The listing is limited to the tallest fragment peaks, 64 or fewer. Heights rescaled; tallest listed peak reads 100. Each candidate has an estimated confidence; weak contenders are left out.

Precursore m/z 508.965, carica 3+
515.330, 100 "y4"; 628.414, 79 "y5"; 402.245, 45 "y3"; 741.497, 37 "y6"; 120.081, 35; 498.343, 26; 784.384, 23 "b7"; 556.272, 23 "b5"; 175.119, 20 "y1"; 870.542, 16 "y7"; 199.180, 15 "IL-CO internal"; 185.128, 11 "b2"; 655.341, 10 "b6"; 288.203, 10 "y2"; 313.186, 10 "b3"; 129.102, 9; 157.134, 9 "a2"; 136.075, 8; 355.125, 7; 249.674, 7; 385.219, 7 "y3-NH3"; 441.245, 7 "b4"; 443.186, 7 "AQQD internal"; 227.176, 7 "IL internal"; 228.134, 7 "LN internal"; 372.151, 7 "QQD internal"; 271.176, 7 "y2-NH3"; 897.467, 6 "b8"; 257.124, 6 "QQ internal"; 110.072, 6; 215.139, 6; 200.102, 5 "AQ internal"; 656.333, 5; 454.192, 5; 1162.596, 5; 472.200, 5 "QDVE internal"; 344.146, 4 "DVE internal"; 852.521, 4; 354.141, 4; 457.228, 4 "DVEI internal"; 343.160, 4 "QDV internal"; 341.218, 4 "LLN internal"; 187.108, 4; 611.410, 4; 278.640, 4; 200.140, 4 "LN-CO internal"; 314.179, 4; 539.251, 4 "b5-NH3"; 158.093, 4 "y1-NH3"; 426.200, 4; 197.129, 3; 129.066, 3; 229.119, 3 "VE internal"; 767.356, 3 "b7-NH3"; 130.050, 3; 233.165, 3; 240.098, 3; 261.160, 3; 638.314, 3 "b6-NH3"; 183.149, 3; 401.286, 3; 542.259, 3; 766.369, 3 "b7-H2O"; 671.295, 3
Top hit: LAQQDVEILLNLR
Confidence in the match: secure
Modified residues: none; Elemental formula: C67H117N19O21; Order not fixed by the main ion series: L1-A2

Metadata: Organisms in this study: Homo sapiens and Mus musculus. Enzymatic digestion was performed using trypsin. The experiment used Q Exactive as its mass spectrometer.